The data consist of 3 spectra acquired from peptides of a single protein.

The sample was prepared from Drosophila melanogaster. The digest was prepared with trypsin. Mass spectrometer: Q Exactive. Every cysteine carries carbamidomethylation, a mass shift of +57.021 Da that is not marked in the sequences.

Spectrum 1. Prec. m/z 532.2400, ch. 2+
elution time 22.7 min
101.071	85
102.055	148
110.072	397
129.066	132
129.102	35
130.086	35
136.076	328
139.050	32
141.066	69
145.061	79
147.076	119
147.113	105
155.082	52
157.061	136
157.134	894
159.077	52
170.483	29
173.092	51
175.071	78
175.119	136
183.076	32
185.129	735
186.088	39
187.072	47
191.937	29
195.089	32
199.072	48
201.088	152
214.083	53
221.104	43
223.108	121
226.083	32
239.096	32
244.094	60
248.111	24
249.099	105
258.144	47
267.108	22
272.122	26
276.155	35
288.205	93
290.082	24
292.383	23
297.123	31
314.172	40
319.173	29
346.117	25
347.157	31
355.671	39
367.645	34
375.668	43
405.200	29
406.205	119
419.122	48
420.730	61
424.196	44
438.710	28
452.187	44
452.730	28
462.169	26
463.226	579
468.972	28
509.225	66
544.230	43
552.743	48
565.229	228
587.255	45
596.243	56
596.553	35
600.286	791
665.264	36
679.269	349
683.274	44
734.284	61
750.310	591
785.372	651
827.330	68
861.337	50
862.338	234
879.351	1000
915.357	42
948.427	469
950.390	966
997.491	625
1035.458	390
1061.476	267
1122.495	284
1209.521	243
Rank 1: IAEANCEEK - 0.99
Interpreted peaks: 147.113: y1 | 276.155: y2 | 405.200: y3 | 565.229: y4 | 679.269: y5 | 750.310: y6 | 879.351: y7 | 950.390: y8 | 185.129: b2 | 314.172: b3 | 129.102: y1-H2O | 130.086: y1-NH3 | 258.144: y2-H2O | 861.337: y7-H2O | 157.134: a2 | 272.122: internal-AEA | 346.117: internal-ANC | 419.122: internal-CEE | 102.055: immonium E
Further peaks fit a co-eluting peptide: GEQHGSSSGSSSSYGQHGSGSR (4+), giving 175.119: y1 | 187.072: b2 | 319.173: y3 | 406.205: y4 | 452.187: b4 | 463.226: y5 | 596.243: b6 | 600.286: y6 | 683.274: b7 | 827.330: b9 | 948.427: y9 | 1035.458: y10 | 1122.495: y11 | 1209.521: y12

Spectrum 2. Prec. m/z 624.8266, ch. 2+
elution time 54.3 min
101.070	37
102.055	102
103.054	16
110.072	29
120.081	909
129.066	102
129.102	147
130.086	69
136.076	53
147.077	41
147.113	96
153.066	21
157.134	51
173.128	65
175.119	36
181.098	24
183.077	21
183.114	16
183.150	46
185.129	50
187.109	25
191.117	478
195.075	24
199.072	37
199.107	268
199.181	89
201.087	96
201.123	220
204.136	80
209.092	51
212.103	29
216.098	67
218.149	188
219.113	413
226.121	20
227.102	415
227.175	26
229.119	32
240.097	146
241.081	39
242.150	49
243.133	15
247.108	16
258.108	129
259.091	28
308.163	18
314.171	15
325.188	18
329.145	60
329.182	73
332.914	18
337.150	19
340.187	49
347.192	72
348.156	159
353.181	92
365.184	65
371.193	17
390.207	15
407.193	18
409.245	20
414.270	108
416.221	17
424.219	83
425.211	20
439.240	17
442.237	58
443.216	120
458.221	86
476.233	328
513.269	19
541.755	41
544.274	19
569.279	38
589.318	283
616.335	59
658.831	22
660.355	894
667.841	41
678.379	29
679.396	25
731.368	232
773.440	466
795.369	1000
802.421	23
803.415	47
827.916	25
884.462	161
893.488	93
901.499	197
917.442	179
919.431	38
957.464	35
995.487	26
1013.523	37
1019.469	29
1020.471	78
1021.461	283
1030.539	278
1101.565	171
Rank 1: FAEQIAIEEAK - 0.99
Interpreted peaks: 147.113: y1 | 218.149: y2 | 347.192: y3 | 476.233: y4 | 589.318: y5 | 660.355: y6 | 773.440: y7 | 901.499: y8 | 1030.539: y9 | 219.113: b2 | 348.156: b3 | 129.102: y1-H2O | 130.086: y1-NH3 | 201.123: y2-NH3 | 329.182: y3-H2O | 458.221: y4-H2O | 1013.523: y9-NH3 | 191.117: a2 | 157.134: internal-IA-CO | 183.077: internal-AE-H2O | 185.129: internal-IA | 201.087: internal-AE | 240.097: internal-EQ-H2O | 241.081: internal-EE-H2O | 242.150: internal-QI | 243.133: internal-IE | 258.108: internal-EQ | 259.091: internal-EE | 314.171: internal-AIE | 329.145: internal-AEQ | 353.181: internal-EQI-H2O | 371.193: internal-EQI | 443.216: internal-AIEE | 101.070: immonium Q | 102.055: immonium E | 120.081: immonium F

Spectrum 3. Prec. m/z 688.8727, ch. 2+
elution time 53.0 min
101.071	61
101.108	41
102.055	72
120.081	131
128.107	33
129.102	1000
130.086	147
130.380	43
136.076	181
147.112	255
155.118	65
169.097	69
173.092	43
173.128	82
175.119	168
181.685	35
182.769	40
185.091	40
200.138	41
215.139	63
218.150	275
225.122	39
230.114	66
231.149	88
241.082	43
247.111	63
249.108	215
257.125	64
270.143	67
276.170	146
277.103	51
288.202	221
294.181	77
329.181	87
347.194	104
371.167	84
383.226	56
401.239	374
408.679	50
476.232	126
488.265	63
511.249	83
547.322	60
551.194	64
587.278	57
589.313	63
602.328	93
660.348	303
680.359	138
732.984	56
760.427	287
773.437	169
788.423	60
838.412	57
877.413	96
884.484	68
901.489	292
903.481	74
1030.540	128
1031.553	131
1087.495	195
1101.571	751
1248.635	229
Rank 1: KFAEQIAIEEAK - 0.99
Interpreted peaks: 147.112: y1 | 218.150: y2 | 347.194: y3 | 476.232: y4 | 589.313: y5 | 660.348: y6 | 773.437: y7 | 901.489: y8 | 1101.571: y10 | 1248.635: y11 | 276.170: b2 | 788.423: b7 | 1030.540: b9 | 129.102: y1-H2O | 130.086: y1-NH3 | 200.138: y2-H2O | 329.181: y3-H2O | 587.278: b5-NH3 | 884.484: b8-NH3 | 101.108: a1 | 760.427: a7 | 680.359: precursor-NH3(2+) | 101.071: immonium Q | 102.055: immonium E | 120.081: immonium F

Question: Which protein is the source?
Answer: Axoneme-associated protein mst101(2) (mst101(2), A1Z9G6).

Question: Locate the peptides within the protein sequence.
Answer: KFAEQIAIEEAK (247-258), FAEQIAIEEAK (248-258), IAEANCEEK (596-604).

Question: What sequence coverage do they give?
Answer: That is 21 of 607 residues, so 3%.